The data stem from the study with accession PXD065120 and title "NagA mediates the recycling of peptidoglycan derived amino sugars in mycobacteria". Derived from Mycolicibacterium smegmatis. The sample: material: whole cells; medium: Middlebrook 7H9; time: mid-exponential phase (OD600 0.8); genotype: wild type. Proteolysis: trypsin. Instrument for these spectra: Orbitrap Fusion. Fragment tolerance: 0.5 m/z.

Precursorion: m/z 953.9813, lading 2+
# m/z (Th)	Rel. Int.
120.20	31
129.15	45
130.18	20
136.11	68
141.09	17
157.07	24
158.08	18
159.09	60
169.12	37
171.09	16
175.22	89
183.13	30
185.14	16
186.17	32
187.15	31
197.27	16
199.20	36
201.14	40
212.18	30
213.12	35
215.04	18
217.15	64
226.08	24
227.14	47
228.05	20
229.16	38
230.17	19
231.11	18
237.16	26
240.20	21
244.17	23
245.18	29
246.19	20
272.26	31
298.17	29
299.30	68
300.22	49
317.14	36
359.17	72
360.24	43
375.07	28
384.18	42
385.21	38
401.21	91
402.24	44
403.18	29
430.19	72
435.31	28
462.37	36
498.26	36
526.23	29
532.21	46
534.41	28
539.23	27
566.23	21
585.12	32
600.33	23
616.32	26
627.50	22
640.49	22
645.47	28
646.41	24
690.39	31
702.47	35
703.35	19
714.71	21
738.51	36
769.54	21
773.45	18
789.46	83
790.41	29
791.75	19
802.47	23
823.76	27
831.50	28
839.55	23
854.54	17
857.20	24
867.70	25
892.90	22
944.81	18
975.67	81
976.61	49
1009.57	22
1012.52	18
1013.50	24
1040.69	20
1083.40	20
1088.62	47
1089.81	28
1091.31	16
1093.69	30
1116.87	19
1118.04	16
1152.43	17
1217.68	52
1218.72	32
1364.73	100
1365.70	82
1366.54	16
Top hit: IMNAIFELWSGIMPER
Match probability: 99%
Matched intensity: 41% | Backbone bonds with an ion: 13 of 15 | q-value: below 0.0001 | Protein match: N-methylhydantoinase (MSMEI_3878, I7GB01) | Location: 350-365 | Protein's organism: Mycolicibacterium smegmatis
What each peak is:
175.22 y1+
401.21 y3+
532.21 y4+
645.47 y5+
702.47 y6+
789.46 y7+
975.67 y8+
1088.62 y9+
1217.68 y10+
1364.73 y11+
245.18 b2+
359.17 b3+
430.19 b4+
690.39 b6+
157.07 y1-H2O+
227.14 b2-H2O+
526.23 b5-NH3+
802.47 b7-NH3+
217.15 a2+
120.20 immonium F
159.09 immonium W
703.35 y6+ isotope
790.41 y7+ isotope
976.61 y8+ isotope
1089.81 y9+ isotope
1218.72 y10+ isotope
1365.70 y11+ isotope